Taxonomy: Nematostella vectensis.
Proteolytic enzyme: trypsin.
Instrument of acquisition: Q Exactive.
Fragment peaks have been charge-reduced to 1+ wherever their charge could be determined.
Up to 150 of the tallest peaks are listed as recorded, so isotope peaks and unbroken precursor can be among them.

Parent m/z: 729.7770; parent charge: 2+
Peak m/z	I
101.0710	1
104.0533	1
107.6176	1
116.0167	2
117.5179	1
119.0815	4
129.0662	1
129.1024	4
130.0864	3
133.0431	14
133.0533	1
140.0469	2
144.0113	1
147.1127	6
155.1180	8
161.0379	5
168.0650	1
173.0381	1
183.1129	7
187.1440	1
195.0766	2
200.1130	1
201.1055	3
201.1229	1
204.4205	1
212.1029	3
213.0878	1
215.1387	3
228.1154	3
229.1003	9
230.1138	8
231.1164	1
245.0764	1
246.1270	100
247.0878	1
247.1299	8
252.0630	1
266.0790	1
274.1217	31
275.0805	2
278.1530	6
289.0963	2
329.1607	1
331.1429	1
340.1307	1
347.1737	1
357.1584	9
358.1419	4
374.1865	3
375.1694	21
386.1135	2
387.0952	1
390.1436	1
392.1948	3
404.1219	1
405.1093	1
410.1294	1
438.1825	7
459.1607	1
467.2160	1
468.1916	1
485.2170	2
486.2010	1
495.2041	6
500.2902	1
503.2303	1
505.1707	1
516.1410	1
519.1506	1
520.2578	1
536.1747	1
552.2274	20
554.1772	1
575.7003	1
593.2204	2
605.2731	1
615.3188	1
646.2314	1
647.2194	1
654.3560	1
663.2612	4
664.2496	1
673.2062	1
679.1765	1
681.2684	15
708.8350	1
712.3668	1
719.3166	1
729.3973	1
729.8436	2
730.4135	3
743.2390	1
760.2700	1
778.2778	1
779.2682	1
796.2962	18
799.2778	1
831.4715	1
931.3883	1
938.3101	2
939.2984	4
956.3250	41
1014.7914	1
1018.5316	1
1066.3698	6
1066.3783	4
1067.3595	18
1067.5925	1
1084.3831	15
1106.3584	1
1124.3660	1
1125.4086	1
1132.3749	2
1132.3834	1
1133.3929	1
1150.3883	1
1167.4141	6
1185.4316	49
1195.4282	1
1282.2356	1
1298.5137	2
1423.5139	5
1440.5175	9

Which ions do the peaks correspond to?
Q immonium = 101.0710, M immonium = 104.0533, y1-H2O = 129.1024, y1-NH3 = 130.0864, a1 = 133.0431, y1 = 147.1127, internal-LT-CO = 187.1440, internal-TQ-H2O = 212.1029, internal-LT = 215.1387, internal-TQ = 230.1138, internal-TQ isotope = 231.1164, internal-DE = 245.0764, a2 = 246.1270, a2 isotope = 247.1299, b2 = 274.1217, internal-GGC[+57.0215] = 275.0805, y2 = 278.1530, internal-QC[+57.0215] = 289.0963, a3 = 347.1737, b3-H2O = 357.1584, b3 = 375.1694, internal-C[+57.0215]DE-H2O = 387.0952, internal-TQC[+57.0215] = 390.1436, internal-QC[+57.0215]D = 404.1219, internal-C[+57.0215]DE = 405.1093, y3 = 438.1825, b4-H2O = 485.2170, b4-NH3 = 486.2010, y4 = 495.2041, b4 = 503.2303, internal-TQC[+57.0215]D = 505.1707, y5 = 552.2274, y10++ = 593.2204, b5-NH3 = 646.2314, b5 = 663.2612, y6 = 681.2684, b6-H2O = 760.2700, b6 = 778.2778, y7-NH3 = 779.2682, y7 = 796.2962, y8-H2O = 938.3101, y8-NH3 = 939.2984, y8 = 956.3250, y9-H2O = 1066.3783, y9-NH3 = 1067.3595, y9 = 1084.3831, y10-H2O = 1167.4141, y10 = 1185.4316, y11 = 1298.5137

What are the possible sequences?
C[+57.0215]LTQC[+57.0215]DEGGC[+57.0215]MK (confident)

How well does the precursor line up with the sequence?
Using the theoretical m/z of 729.7776, one obtains an error of -0.9 ppm.

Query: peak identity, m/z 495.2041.
The peak at m/z 495.2041 is assigned to y4, which represents the last 4 residues (GCMK), charge 1+.

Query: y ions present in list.
y1, y2, y3, y4, y5, y6, y7, y8, y9, y10 and y11.